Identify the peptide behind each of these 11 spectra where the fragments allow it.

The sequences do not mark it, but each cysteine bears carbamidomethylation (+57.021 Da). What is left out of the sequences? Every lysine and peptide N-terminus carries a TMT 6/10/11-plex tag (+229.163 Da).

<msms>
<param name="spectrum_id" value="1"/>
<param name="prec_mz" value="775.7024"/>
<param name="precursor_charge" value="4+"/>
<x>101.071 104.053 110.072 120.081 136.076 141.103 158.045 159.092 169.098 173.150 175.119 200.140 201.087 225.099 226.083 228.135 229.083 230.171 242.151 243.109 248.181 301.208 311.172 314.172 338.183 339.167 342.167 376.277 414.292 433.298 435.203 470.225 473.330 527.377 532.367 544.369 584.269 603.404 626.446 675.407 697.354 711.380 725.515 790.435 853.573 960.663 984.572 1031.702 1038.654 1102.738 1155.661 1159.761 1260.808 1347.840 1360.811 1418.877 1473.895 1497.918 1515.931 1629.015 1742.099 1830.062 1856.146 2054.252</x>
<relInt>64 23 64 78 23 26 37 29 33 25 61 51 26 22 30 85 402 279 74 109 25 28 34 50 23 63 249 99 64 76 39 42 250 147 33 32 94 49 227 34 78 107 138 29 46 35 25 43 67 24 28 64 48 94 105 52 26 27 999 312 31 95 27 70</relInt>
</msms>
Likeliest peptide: ALIVVQQGMTPSAKQSLVDMAPK - confident, 99%
Modified residues: only the fixed ones
Elemental formula: C129[13C]12H242N31[15N]3O38S2
Source protein: DNA-directed RNA polymerases I, II, and III subunit RPABC1 (POLR2E, P19388)
Protein positions: 102-124
Assignments:
101.071 immonium Q
104.053 immonium M
230.171 whole tag
301.208 b1
376.277 y1
414.292 b2
473.330 y2
527.377 b3
544.369 y3
626.446 b4
675.407 y4
725.515 b5
790.435 y5
853.573 b6
984.572 y7-H2O
1038.654 b8
1830.062 y13

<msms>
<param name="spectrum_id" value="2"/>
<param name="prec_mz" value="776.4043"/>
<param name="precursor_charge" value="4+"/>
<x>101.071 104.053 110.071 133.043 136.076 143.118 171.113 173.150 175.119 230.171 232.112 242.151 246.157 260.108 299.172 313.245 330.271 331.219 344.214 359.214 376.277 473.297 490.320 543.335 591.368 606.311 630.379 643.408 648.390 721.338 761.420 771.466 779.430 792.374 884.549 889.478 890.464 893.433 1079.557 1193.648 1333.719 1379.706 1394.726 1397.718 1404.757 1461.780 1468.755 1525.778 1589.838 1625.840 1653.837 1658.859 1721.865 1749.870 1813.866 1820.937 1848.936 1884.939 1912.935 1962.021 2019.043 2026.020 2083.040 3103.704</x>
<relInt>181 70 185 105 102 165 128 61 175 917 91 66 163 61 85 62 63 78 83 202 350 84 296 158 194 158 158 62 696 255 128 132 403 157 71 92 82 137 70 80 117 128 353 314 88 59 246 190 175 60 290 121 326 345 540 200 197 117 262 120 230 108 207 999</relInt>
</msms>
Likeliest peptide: NFDDATM(ox)KAGQCVIGLQMGTNK - confident, 99%
Modified residues: oxidation on M7
Elemental formula: C123[13C]12H223N32[15N]3O41S3
Source protein: Calponin-2 (CNN2, Q99439)
Protein positions: 153-174
Assignments:
101.071 immonium Q
104.053 immonium M
133.043 immonium C(cam)
143.118 internal-IG-CO
171.113 internal-IG
230.171 whole tag
232.112 internal-CV-CO
242.151 internal-LQ
260.108 internal-CV
299.172 internal-GLQ
344.214 b1
376.277 y1
473.297 y2-NH3
490.320 y2
591.368 y3
606.311 b3
630.379 y4-H2O
648.390 y4
721.338 b4
761.420 y5-H2O
779.430 y5
792.374 b5
889.478 y6-H2O
890.464 y6-NH3
1333.719 b8-CH4SO
1379.706 b8-H2O
1397.718 b8
1404.757 b9-CH4SO
1461.780 b10-CH4SO
1468.755 b9
1525.778 b10
1589.838 b11-CH4SO
1625.840 a11
1653.837 b11
1749.870 b12-CH4SO
1813.866 b12
1848.936 b13-CH4SO
1884.939 a13
1912.935 b13
1962.021 b14-CH4SO
2019.043 b15-CH4SO
2026.020 b14
2083.040 b15

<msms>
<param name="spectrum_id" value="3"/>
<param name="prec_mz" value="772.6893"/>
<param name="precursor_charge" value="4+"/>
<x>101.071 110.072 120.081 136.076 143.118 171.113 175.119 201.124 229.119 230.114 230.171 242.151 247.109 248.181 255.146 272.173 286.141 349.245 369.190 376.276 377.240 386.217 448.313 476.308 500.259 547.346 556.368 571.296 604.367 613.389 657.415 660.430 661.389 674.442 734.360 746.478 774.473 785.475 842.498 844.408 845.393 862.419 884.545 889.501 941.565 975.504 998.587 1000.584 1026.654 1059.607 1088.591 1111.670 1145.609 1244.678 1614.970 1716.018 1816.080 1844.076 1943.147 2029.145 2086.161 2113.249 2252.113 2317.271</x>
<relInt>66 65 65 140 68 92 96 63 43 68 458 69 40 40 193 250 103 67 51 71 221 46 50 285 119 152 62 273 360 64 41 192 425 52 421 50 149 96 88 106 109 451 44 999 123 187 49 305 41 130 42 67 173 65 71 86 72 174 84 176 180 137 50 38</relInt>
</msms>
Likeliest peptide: FVQGLDIGPTKTQVGLIQYANNPR - confident, 99%
Modified residues: only the fixed ones
Elemental formula: C134[13C]8H229N35[15N]2O39
Source protein: Integrin alpha-2 (ITGA2, P17301)
Protein positions: 198-221
Assignments:
101.071 immonium Q
120.081 immonium F
136.076 immonium Y
143.118 internal-GL-CO
171.113 internal-GL
175.119 y1
201.124 internal-LD-CO
229.119 internal-LD
230.114 internal-TQ
230.171 whole tag
242.151 internal-IQ
255.146 y2-NH3
272.173 y2
286.141 internal-GLD
349.245 a1
369.190 y3-NH3
377.240 b1
386.217 y3
448.313 a2
476.308 b2
500.259 y4
556.368 internal-PTK
571.296 y5
604.367 b3
613.389 internal-GPTK
657.415 internal-PTKT
661.389 b4
734.360 y6
746.478 a5
774.473 b5
785.475 internal-PTKTQ
845.393 y7-NH3
862.419 y7
884.545 internal-PTKTQV
889.501 b6
975.504 y8
1000.584 b15^2+
1059.607 b8
1088.591 y9
1145.609 y10
1244.678 y11
1614.970 b11
1716.018 b12
1816.080 a13
1844.076 b13
1943.147 b14
2029.145 y16
2086.161 y17
2113.249 b16

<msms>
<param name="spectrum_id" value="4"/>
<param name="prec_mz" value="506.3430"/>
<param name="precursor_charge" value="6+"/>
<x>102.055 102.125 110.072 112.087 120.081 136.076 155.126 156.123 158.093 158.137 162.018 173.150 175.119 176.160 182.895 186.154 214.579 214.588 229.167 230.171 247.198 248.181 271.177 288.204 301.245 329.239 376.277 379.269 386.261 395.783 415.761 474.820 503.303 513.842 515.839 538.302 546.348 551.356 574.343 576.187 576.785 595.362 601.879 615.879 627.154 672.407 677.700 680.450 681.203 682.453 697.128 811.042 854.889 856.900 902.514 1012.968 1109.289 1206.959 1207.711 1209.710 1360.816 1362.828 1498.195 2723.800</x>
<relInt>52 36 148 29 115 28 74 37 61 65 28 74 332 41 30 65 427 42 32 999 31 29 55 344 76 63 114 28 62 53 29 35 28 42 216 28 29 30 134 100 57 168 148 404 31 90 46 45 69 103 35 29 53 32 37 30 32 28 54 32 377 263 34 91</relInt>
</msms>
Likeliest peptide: unidentified

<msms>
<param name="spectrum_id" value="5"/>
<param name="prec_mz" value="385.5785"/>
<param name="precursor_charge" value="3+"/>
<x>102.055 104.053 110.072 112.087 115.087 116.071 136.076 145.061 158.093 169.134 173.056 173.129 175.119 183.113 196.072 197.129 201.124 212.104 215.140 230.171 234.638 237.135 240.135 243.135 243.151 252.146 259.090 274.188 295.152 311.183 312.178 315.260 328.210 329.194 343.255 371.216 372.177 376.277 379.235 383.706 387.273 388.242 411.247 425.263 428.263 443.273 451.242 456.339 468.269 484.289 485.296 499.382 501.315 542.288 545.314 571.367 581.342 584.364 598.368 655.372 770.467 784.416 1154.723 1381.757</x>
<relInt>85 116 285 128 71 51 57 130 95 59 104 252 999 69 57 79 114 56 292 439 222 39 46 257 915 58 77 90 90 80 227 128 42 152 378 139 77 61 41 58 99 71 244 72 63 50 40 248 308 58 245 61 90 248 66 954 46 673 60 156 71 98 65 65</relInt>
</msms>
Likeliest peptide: LLDVPGRR - fairly confident, 95%
Modified residues: only the fixed ones
Elemental formula: C48[13C]4H92N15[15N]O13
Source protein: Transcription factor Gibbin (AHDC1, Q5TGY3)
Protein positions: 340-347
Assignments:
112.087 immonium R-NH3
158.093 y1-NH3
169.134 internal-VP-CO
175.119 y1
197.129 internal-VP
230.171 whole tag
234.638 y4-NH3^2+
243.151 y4^2+
311.183 internal-PGR
315.260 a1
343.255 b1
371.216 y3-NH3
388.242 y3
456.339 b2
468.269 y4-NH3
485.296 y4
571.367 b3
584.364 y5
1154.723 precursor

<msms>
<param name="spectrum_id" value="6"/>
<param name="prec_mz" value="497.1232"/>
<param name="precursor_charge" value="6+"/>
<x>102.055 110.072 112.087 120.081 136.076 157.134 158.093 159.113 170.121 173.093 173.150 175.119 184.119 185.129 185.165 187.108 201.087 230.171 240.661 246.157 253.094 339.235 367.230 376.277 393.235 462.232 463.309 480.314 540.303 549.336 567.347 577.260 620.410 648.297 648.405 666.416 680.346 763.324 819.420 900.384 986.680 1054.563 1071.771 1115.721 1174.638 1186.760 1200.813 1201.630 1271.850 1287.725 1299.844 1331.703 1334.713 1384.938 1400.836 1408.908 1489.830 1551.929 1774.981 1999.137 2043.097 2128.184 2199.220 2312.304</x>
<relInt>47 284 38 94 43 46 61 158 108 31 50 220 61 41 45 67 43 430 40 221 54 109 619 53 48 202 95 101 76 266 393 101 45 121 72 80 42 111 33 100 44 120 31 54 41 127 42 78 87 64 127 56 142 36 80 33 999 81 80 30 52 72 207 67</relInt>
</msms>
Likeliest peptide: HISVLAETIKKGIHDADSEAR - confident, 99%
Modified residues: only the fixed ones
Elemental formula: C122[13C]12H224N33[15N]3O39
Source protein: CLIP-associating protein 1 (CLASP1, Q7Z460)
Protein positions: 483-503
Assignments:
102.055 immonium E
110.072 immonium H
112.087 immonium R-NH3
157.134 internal-LA-CO
158.093 y1-NH3
159.113 internal-SV-CO
173.093 internal-AE-CO
175.119 y1
184.119 b1^2+
185.129 internal-LA
187.108 internal-SV
201.087 internal-AE
230.171 whole tag
240.661 b2^2+
246.157 y2
253.094 internal-HD
339.235 a1
367.230 b1
462.232 y4
480.314 b2
549.336 b3-H2O
567.347 b3
577.260 y5
648.297 y6
648.405 b4-H2O
666.416 b4
763.324 y7
900.384 y8
1999.137 y14
2128.184 y15
2199.220 y16
2312.304 y17

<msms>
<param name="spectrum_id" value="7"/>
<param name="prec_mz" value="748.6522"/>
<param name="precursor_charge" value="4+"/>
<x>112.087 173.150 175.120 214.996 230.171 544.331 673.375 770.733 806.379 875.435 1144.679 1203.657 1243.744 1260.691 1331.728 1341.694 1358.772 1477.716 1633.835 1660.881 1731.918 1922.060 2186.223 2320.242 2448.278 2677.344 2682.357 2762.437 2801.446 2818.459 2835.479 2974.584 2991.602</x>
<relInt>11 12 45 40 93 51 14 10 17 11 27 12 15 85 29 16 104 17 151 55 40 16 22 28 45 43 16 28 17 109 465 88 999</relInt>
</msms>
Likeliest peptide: unassigned

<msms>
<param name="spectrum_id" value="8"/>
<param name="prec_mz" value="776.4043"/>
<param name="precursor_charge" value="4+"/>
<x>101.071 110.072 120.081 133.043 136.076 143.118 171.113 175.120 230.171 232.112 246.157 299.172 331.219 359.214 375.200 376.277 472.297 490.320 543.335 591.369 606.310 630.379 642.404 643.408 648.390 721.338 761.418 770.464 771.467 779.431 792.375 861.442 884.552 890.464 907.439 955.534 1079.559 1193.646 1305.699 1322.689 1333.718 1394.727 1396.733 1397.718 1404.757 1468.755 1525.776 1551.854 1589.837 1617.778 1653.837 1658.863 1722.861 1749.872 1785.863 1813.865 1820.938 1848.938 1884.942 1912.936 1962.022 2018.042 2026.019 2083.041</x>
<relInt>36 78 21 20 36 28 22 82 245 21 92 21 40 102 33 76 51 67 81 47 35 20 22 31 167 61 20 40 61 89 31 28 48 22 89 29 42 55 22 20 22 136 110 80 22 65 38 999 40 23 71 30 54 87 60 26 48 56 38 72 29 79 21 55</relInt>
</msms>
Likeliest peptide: NFDDATM(ox)KAGQCVIGLQMGTNK - confident, 99%
Modified residues: oxidation on M7
Elemental formula: C123[13C]12H223N32[15N]3O41S3
Source protein: Calponin-2 (CNN2, Q99439)
Protein positions: 153-174
Assignments:
101.071 immonium Q
120.081 immonium F
133.043 immonium C(cam)
230.171 whole tag
299.172 internal-GLQ
376.277 y1
490.320 y2
591.369 y3
606.310 b3
630.379 y4-H2O
648.390 y4
721.338 b4
761.418 y5-H2O
779.431 y5
792.375 b5
890.464 y6-NH3
907.439 b12^2+
1333.718 b8-CH4SO
1397.718 b8
1404.757 b9-CH4SO
1468.755 b9
1525.776 b10
1589.837 b11-CH4SO
1653.837 b11
1749.872 b12-CH4SO
1785.863 a12
1813.865 b12
1848.938 b13-CH4SO
1884.942 a13
1912.936 b13
1962.022 b14-CH4SO
2026.019 b14
2083.041 b15

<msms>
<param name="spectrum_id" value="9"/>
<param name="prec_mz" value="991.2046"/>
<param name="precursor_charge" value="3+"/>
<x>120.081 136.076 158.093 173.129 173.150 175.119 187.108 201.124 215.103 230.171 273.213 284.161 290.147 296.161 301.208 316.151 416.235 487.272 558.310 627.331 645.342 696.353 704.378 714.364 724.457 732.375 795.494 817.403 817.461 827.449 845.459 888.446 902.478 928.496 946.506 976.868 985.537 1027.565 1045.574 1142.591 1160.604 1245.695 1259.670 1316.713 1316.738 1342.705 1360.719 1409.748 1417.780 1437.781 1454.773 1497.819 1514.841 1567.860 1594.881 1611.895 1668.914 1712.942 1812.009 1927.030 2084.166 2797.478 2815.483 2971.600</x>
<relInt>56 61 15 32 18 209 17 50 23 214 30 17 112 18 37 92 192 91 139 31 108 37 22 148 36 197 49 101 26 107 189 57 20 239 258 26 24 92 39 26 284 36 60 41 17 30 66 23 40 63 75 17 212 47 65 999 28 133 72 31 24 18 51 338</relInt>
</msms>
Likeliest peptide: ADAASSLTVDVTPPTAKAPTTVEDR - confident, 99%
Modified residues: only the fixed ones
Elemental formula: C122[13C]8H217N31[15N]2O45
Source protein: Golgi reassembly-stacking protein 2 (GORASP2, Q9H8Y8)
Protein positions: 404-428
Assignments:
158.093 y1-NH3
173.129 internal-SL-CO
175.119 y1
187.108 internal-VD-CO
201.124 internal-SL
215.103 internal-VD
230.171 whole tag
273.213 a1
290.147 y2
296.161 internal-TPP
301.208 b1
316.151 internal-TVD
416.235 b2
487.272 b3
558.310 b4
627.331 b5-H2O
645.342 b5
704.378 a6
714.364 b6-H2O
724.457 internal-PPTAK
732.375 b6
795.494 internal-PPTAKA
817.403 y7
817.461 a7
827.449 b7-H2O
845.459 b7
888.446 y8
928.496 b8-H2O
946.506 b8
985.537 precursor-NH3^3+
1027.565 b9-H2O
1045.574 b9
1142.591 b10-H2O
1160.604 b10
1245.695 y9
1259.670 b11
1316.738 y10
1342.705 b12-H2O
1360.719 b12
1417.780 y11
1497.819 y12-NH3
1514.841 y12
1594.881 y13-NH3
1611.895 y13
1712.942 y14
1812.009 y15
1927.030 y16
2084.166 b17
2797.478 b24
2971.600 precursor

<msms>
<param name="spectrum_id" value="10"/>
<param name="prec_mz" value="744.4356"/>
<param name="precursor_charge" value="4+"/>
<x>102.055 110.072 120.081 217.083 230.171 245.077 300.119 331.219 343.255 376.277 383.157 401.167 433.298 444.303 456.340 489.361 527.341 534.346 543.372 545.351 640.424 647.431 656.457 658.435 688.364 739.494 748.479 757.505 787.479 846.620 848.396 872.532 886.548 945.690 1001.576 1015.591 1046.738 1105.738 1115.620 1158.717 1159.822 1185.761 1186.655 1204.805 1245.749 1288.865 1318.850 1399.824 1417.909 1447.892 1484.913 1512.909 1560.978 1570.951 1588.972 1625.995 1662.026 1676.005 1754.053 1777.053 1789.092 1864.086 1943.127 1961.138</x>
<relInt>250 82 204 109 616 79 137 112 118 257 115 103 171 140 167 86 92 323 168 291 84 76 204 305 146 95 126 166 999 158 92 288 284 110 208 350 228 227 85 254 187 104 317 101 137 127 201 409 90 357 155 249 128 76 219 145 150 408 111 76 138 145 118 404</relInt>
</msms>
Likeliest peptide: LISLTDENALSGNEELTVKIK - confident, 99%
Modified residues: only the fixed ones
Elemental formula: C123[13C]12H231N28[15N]3O42
Source protein: Endoplasmin (HSP90B1, P14625)
Protein positions: 117-137
Assignments:
102.055 immonium E
230.171 whole tag
343.255 b1
376.277 y1
456.340 b2
489.361 y2
543.372 b3
656.457 b4
739.494 b5-H2O
757.505 b5
846.620 y3
872.532 b6
945.690 y4
1001.576 b7
1046.738 y5
1115.620 b8
1159.822 y6
1186.655 b9
1288.865 y7
1417.909 y8
1570.951 y10-H2O
1588.972 y10
1676.005 y11
1789.092 y12

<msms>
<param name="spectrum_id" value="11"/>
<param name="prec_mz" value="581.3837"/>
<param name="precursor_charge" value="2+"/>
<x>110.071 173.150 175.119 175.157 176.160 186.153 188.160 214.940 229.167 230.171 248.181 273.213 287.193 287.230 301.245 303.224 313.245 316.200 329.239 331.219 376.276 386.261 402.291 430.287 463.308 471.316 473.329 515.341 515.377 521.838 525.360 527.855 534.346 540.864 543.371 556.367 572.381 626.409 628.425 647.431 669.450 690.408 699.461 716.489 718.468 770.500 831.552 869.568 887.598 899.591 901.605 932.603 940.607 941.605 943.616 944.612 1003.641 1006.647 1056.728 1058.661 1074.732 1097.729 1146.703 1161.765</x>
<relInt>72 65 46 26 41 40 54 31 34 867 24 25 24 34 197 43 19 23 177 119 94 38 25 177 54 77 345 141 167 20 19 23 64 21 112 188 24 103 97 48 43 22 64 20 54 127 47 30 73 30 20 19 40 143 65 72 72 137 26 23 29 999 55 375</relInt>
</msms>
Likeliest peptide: TLALAKS - tentative, 45% or TIALAKS - tentative, 45%
The sequence fits with Ile and with Leu.
Assignments for the first candidate:
230.171 whole tag
303.224 a1
331.219 b1
463.308 y2
515.341 b3
534.346 y3
572.381 precursor-H2O^2+
628.425 b4
647.431 y4
699.461 b5
718.468 y5
831.552 y6
1056.728 b6
1161.765 precursor

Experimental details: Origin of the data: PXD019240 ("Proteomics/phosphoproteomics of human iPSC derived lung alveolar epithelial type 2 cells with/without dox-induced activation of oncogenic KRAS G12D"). Sample from Homo sapiens. Enzyme: trypsin. The instrument used was Q Exactive HF-X. Processing: isotope clusters collapsed and converted to charge 1; other peaks left as measured.